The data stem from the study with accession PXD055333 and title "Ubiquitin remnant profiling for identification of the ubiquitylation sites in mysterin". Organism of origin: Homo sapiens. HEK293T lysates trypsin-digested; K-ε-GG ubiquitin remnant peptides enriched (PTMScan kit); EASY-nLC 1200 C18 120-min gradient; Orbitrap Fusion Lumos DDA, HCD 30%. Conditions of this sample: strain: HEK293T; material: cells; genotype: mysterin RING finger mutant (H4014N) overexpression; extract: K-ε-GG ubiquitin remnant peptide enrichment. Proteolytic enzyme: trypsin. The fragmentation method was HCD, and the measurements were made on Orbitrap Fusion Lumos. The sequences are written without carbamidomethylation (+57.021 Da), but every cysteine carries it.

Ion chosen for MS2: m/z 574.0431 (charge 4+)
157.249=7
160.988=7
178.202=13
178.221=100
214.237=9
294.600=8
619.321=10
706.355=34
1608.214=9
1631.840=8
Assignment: AHLHAQAK[GG]PYENISLCQAK - weak
Identified fragments:
157.249=7 <?>
160.988=7 <?>
178.202=13 <?>
178.221=100 <?>
214.237=9 <?>
294.600=8 <?>
619.321=10 <y5+>
706.355=34 <y6+>
1608.214=9 <?>
1631.840=8 <?>